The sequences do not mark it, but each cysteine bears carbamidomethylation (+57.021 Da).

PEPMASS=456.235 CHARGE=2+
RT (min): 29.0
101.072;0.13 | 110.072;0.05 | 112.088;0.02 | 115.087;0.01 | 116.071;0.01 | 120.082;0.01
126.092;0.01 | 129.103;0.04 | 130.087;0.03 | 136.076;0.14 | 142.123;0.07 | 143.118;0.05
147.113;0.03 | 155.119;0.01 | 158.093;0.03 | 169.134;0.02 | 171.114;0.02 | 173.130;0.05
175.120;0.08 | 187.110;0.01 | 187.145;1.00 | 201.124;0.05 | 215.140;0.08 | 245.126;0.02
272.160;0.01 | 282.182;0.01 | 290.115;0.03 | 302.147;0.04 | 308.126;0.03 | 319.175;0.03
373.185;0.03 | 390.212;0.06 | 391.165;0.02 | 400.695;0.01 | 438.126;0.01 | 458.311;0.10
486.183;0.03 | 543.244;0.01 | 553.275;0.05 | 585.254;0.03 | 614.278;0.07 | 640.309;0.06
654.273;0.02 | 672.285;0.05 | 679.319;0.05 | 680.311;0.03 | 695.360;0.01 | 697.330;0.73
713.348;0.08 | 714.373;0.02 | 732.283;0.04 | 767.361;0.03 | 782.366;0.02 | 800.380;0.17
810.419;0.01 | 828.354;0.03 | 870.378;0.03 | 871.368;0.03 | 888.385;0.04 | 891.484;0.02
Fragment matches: imm(R-NH3) = 112.088, imm(Y) = 136.076, int. IG-CO = 143.118, y1-NH3 = 158.093, int. IG = 171.114, y1 = 175.120, a2 = 187.145, b2 = 215.140, y2-NH3 = 245.126, b3 = 272.160, int. GSY-H2O = 290.115, y3-NH3 = 302.147, int. GSY = 308.126, y3 = 319.175, y4-NH3 = 373.185, y4 = 390.212, y5 = 553.275, y6 = 640.309, y7-H2O = 679.319, y7-NH3 = 680.311, y7 = 697.330, y8 = 810.419
Proposed sequence: TIGSYAGSR (confidence 99%)
Modifications: none | Formula: C38H62N12O14 | Matched intensity: 65% | Cleavages seen: 7 of 8 | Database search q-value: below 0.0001 | Protein match: Small ribosomal subunit protein uS13m (CAALFM_CR08400CA, Q5A357) | Organism: Candida albicans

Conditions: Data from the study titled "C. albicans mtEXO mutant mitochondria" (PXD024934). The biological material was derived from Candida albicans. Recorded for this sample: material: isolated mitochondria; extract: FASP trypsin digest. Enzyme: trypsin. Precursors were fragmented using HCD; instrument: LTQ Orbitrap Elite.